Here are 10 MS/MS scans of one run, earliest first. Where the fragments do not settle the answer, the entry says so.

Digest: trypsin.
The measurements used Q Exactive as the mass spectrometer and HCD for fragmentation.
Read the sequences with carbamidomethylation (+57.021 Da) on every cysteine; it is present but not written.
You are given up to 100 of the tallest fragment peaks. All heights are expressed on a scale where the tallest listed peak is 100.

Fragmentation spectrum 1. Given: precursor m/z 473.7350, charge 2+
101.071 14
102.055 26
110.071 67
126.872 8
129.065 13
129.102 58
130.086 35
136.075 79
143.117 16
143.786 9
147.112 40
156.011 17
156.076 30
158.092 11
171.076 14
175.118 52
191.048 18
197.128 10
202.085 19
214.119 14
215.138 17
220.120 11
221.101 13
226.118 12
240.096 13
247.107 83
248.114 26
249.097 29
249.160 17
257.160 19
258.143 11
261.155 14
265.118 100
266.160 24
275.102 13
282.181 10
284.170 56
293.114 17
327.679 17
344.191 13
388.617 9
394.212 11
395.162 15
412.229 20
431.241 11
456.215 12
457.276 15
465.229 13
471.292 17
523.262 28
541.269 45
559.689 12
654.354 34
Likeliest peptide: EYIEQHK
Assignment confidence: good
Other candidates: none in contention
Peak identities: {"147.112": "y1", "284.170": "y2", "412.229": "y3", "541.269": "y4", "654.354": "y5", "327.679": "y5++", "293.114": "b2", "129.102": "y1-H2O", "130.086": "y1-NH3", "266.160": "y2-H2O", "523.262": "y4-H2O", "275.102": "b2-H2O", "102.055": "a1", "265.118": "a2", "101.071": "Imm-Q", "110.071": "Imm-H", "136.075": "Imm-Y"}

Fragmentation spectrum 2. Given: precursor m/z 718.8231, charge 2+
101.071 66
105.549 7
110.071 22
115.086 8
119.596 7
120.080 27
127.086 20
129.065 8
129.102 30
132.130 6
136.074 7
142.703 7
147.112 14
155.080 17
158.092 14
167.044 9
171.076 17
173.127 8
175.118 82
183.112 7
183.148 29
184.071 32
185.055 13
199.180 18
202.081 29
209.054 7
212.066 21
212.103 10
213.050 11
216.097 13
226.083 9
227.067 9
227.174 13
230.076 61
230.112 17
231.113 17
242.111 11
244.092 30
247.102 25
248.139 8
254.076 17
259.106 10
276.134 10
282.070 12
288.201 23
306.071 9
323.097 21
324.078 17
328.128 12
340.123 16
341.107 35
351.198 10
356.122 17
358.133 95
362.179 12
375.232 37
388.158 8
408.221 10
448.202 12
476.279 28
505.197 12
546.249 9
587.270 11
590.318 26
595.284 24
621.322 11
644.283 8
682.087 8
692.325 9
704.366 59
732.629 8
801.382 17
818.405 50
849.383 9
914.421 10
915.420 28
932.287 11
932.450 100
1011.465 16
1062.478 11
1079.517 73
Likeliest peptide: no peptide assigned

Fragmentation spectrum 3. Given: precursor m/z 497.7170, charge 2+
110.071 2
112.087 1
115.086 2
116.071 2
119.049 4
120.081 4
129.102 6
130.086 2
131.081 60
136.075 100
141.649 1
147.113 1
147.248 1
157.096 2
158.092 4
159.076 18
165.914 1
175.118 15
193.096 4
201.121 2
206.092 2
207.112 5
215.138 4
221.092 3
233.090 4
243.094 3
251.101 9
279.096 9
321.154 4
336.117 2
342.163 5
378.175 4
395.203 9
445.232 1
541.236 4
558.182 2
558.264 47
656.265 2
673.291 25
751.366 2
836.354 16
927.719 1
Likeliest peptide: SAYDYGYR
Assignment confidence: good
Other candidates: none in contention
Peak identities: {"175.118": "y1", "395.203": "y3", "558.264": "y4", "673.291": "y5", "836.354": "y6", "159.076": "b2", "158.092": "y1-NH3", "321.154": "y2-NH3", "378.175": "y3-NH3", "541.236": "y4-NH3", "656.265": "y5-NH3", "131.081": "a2", "193.096": "int. YG-CO", "221.092": "int. YG", "251.101": "int. YD-CO", "279.096": "int. YD", "336.117": "int. DYG", "112.087": "Imm-R-NH3", "136.075": "Imm-Y"}

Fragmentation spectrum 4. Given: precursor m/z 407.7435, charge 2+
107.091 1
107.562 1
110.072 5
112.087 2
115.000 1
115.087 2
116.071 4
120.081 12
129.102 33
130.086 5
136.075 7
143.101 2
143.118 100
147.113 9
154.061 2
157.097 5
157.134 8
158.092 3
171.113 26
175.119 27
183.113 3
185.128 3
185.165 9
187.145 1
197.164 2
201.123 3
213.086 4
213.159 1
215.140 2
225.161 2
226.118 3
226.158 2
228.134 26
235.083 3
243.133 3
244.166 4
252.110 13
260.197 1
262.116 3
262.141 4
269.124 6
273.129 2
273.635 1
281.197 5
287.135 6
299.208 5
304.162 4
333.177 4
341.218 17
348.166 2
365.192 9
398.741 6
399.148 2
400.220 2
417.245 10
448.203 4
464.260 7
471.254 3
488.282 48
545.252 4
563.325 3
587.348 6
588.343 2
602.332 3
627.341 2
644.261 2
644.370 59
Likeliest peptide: QVVAIER
Assignment confidence: good
Other candidates: none in contention
From protein: Syntaxin-binding protein (DASC09_015800, A0AAV5QH47); Residues: 11-17
Peak identities: {"175.119": "y1", "304.162": "y2", "417.245": "y3", "488.282": "y4", "587.348": "y5", "228.134": "b2", "158.092": "y1-NH3", "287.135": "y2-NH3", "400.220": "y3-NH3", "471.254": "y4-NH3", "299.208": "a3", "398.741": "precursor-H2O++", "112.087": "Imm-R-NH3"}

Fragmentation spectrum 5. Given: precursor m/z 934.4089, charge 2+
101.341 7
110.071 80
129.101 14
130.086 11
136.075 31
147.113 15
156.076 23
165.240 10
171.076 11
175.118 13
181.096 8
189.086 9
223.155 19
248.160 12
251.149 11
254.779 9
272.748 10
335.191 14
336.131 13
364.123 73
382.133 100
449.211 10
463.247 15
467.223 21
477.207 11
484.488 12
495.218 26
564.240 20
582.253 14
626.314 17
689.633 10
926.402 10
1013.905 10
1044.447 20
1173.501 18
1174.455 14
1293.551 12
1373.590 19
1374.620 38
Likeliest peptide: unidentified

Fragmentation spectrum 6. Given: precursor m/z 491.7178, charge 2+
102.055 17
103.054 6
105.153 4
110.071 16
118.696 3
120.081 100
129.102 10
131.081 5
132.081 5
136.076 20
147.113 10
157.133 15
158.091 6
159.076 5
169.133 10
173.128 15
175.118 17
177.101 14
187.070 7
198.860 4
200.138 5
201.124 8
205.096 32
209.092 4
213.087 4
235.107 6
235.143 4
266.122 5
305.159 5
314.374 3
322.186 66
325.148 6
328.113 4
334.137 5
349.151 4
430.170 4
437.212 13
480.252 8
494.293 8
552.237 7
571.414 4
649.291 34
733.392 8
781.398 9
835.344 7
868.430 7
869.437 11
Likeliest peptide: unknown

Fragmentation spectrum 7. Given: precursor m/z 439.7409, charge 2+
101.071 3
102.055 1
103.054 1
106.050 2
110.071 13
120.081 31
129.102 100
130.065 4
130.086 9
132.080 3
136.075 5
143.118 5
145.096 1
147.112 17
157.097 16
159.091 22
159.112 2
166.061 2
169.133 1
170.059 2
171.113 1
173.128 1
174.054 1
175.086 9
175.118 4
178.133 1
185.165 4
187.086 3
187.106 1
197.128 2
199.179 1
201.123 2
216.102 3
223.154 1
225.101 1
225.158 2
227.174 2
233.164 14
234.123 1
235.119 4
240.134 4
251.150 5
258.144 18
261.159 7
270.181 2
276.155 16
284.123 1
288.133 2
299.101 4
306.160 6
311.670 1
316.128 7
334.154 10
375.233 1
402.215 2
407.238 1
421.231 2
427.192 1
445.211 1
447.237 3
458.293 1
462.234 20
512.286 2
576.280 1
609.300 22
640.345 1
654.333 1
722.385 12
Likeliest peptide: GVIFWEK
Assignment confidence: fair
Other candidates: none in contention
Peak identities: {"147.112": "y1", "276.155": "y2", "462.234": "y3", "609.300": "y4", "722.385": "y5", "157.097": "b2", "270.181": "b3", "130.086": "y1-NH3", "258.144": "y2-H2O", "445.211": "y3-NH3", "129.102": "a2", "233.164": "int. IF-CO", "261.159": "int. IF", "288.133": "int. WE-CO", "306.160": "int. FW-CO", "316.128": "int. WE", "334.154": "int. FW", "447.237": "int. IFW", "576.280": "int. IFWE", "102.055": "Imm-E", "120.081": "Imm-F", "159.091": "Imm-W"}

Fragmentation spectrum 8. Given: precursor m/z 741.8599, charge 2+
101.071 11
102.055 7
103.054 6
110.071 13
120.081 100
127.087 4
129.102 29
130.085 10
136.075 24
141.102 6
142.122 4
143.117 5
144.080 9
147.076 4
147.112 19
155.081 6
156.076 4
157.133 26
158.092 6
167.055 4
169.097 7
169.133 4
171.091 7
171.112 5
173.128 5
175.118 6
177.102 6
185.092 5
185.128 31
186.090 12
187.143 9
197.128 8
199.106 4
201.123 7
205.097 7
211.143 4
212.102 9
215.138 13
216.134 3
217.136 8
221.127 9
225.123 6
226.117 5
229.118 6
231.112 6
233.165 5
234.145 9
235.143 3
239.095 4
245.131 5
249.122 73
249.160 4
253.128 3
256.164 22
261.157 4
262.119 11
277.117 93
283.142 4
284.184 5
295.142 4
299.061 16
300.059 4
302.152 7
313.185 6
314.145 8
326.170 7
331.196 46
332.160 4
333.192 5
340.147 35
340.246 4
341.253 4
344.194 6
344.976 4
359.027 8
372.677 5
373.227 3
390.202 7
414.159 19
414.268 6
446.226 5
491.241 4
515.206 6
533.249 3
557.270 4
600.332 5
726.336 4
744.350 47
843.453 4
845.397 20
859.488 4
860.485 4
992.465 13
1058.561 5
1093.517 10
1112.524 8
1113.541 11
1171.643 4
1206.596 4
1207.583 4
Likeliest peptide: no confident match

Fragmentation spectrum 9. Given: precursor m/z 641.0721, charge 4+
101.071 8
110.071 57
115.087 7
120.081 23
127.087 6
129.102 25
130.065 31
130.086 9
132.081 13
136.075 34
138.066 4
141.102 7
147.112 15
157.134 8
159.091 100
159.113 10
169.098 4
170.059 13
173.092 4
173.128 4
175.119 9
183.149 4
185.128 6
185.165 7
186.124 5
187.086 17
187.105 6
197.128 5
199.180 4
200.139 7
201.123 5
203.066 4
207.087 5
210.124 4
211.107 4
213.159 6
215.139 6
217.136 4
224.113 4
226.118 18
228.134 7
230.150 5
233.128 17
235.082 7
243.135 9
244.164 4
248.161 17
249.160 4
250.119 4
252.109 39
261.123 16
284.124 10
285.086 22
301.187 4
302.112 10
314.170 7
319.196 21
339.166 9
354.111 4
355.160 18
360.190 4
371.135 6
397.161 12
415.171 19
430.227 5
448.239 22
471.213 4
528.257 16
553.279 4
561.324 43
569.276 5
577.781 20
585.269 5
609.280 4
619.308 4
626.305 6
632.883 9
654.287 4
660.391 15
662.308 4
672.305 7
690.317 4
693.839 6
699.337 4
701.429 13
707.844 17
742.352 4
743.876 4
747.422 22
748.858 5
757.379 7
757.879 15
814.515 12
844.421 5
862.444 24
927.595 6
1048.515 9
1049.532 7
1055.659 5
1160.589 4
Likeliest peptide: none found

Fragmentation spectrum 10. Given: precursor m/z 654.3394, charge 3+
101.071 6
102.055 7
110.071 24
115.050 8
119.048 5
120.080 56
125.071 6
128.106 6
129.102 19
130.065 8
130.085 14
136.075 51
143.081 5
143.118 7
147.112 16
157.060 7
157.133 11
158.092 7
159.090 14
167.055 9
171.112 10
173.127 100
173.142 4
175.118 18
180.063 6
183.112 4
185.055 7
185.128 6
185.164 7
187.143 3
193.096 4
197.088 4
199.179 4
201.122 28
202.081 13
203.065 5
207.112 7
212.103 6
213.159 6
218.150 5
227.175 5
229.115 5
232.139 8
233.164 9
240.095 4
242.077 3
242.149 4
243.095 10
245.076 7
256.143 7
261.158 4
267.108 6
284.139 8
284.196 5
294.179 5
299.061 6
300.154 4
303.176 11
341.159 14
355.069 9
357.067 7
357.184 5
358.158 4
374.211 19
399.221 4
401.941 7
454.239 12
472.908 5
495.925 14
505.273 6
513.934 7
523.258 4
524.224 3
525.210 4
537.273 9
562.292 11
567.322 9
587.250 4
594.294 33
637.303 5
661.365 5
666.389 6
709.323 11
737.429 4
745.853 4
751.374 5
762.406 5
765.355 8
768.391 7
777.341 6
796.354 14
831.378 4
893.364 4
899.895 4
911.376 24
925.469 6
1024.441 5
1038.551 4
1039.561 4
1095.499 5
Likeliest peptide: no peptide assigned